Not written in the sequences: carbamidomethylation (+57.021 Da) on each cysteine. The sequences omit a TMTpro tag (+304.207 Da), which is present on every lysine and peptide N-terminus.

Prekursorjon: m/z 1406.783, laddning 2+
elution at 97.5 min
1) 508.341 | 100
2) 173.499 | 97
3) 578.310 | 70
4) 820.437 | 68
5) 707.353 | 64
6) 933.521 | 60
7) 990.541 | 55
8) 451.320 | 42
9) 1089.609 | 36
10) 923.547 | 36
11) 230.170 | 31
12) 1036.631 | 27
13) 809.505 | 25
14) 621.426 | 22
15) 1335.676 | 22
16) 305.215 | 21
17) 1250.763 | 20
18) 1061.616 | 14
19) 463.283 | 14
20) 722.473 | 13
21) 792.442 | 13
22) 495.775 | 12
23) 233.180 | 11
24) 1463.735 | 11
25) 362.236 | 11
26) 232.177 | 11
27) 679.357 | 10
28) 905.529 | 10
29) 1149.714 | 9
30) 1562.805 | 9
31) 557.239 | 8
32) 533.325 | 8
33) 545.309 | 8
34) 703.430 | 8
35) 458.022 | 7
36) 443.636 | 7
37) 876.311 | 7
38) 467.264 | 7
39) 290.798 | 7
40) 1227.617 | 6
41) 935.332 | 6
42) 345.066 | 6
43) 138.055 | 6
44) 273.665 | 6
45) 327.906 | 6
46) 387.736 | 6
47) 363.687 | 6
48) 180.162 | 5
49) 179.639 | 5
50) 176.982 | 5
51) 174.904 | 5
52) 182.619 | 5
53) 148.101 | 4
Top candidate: GTDELLGVMDQVTIINSTLGK (99%)
Elemental formula: C110[13C]14H212N26[15N]4O40S | Intensity explained: 72% | Bonds covered: 19 of 20 | Protein match: Glycine C-acetyltransferase (Gcat, A0A0G2K2Q2) | Location: 242-262
Fragment ions: 305.215 is whole tag | 362.236 is b1 | 451.320 is y1 | 463.283 is b2 | 508.341 is y2 | 578.310 is b3 | 621.426 is y3 | 679.357 is a4 | 707.353 is b4 | 722.473 is y4 | 792.442 is a5 | 809.505 is y5 | 820.437 is b5 | 905.529 is y6-H2O | 923.547 is y6 | 933.521 is b6 | 990.541 is b7 | 1036.631 is y7 | 1061.616 is a8 | 1089.609 is b8 | 1149.714 is y8 | 1250.763 is y9 | 1335.676 is b10 | 1463.735 is b11 | 1562.805 is b12

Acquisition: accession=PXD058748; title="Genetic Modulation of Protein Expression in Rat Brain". In terms of species, the sample is from Rattus norvegicus. The sample: material: whole brain. Peptides were produced with trypsin as the protease. Mass spectrometer: Orbitrap Fusion. Fragmentation method: HCD.